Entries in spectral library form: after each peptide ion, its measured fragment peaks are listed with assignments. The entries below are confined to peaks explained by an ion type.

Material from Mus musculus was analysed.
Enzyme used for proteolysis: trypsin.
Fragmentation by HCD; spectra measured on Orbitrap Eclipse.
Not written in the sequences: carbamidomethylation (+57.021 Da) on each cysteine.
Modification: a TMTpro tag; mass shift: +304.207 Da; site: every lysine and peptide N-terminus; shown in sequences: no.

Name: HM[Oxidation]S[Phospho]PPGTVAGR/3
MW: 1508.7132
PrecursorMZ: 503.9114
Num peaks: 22
110.071 90 Imm-H
158.092 45 y1-NH3
175.119 118 y1
221.640 151 b1++
286.151 44 y3-NH3
295.158 50 b2++
303.177 69 y3
305.214 132 tag ion
329.187 107 y7++
329.669 300 b3-H3PO4++
377.714 146 y8++
378.195 72 b4-H3PO4++
402.246 68 y4
414.278 187 a1
442.273 444 b1
471.253 57 p-H3PO4+++
560.315 293 y6
639.357 62 y7-H2O
657.367 999 y7
658.329 87 b3-H3PO4
754.420 235 y8
823.441 75 y9-H3PO4
Certainty: 99%